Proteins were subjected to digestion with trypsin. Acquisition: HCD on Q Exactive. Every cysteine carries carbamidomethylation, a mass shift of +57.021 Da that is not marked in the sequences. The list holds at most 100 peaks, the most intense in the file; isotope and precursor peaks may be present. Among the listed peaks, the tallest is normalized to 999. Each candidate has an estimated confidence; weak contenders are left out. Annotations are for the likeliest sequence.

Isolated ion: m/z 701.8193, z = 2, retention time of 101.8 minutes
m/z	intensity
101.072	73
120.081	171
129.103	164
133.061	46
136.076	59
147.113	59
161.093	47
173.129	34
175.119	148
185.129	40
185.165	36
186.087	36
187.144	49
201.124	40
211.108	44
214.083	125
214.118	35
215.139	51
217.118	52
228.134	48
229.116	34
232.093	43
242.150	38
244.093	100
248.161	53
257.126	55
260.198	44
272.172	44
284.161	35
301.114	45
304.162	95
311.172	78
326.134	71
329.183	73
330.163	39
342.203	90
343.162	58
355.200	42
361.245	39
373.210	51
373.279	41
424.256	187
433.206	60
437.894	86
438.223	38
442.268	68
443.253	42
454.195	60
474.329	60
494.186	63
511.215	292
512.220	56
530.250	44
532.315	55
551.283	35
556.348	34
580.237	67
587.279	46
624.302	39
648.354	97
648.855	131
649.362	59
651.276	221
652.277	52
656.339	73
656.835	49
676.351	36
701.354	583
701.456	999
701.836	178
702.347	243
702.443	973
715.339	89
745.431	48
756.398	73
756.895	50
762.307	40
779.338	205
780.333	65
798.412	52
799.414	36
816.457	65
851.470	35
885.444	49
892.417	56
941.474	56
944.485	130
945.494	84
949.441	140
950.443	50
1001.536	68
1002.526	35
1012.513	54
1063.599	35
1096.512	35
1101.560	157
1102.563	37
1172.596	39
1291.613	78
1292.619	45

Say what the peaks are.
175.119 y1 +R, 304.162 y2 +E, 433.206 y3 +E, 580.237 y4 +M(+15.99), 651.276 y5 +A, 779.338 y6 +Q, 892.417 y7 +L, 949.441 y8 +G, 1291.613 y11 +VDQ, 211.108 b2 +(-17.03)-QV, 326.134 b3 +D, 454.195 b4 +Q, 511.215 b5 +G, 624.302 b6 +L, 587.279 y5-64, 715.339 y6-64, 762.307 y6-17, 885.444 y8-64, 530.250 y9-18(2+), 494.186 b5-17, 301.114 internal-DQG, 343.162 internal-VDQ, 101.072 imm Q, 512.220 b5 M+1, 652.277 y5 M+1, 950.443 y8 M+1, 1292.619 y11 M+1

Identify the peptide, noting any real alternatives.
(-17.03)-QVDQGLQAM(+15.99)EER
Est. probability: 99%

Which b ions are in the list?
b2, b3, b4, b5 and b6.